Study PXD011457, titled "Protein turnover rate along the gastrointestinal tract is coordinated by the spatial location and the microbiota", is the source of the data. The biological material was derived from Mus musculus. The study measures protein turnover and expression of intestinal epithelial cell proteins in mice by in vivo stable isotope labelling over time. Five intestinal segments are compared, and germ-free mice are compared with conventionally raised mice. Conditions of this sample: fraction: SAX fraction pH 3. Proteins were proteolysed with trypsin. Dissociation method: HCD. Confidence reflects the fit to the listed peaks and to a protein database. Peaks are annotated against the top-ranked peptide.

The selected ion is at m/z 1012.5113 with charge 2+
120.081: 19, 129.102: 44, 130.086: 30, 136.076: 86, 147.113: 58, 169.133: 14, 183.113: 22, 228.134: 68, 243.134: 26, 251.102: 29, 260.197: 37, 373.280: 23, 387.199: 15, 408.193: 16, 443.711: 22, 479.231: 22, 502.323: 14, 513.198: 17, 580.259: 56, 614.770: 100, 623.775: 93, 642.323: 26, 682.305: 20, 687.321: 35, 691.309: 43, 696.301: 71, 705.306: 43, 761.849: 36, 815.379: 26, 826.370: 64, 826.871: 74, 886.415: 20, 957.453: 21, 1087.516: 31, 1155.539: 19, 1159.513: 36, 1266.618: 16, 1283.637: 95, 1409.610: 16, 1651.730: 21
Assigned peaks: [(147.113, "y1 +K"), (260.197, "y2 +L"), (373.280, "y3 +L"), (502.323, "y4 +E"), (387.199, "b3 +[Acetyl]-STR"), (687.321, "b5 +YH"), (815.379, "b6 +Q"), (886.415, "b7 +A"), (957.453, "b8 +A"), (479.231, "b8++"), (1159.513, "b10 +SD"), (580.259, "b10++"), (623.775, "b11++ +S"), (1409.610, "b12 +Y"), (705.306, "b12++"), (761.849, "b13++ +L"), (1651.730, "b14 +E"), (826.370, "b14++"), (129.102, "y1-H2O"), (130.086, "y1-NH3"), (614.770, "b11-H2O++"), (696.301, "b12-H2O++"), (243.134, "int LE"), (251.102, "int SY"), (136.076, "Imm-Y"), (826.871, "b14++ isotope")]
Possible peptides:
1. [Acetyl]-STRYHQAASDSYLELLK | very high, 99%
PTMs: acetylation on the N-terminus
Formula: C89H138N24O30
Bond coverage: 12 of 16
Source protein: Ankyrin repeat and SAM domain-containing protein 4B (Anks4b, Q8K3X6)
Species: Mus musculus
Order not fixed by the main ion series: S1-R3, Y4-H5, S9-D10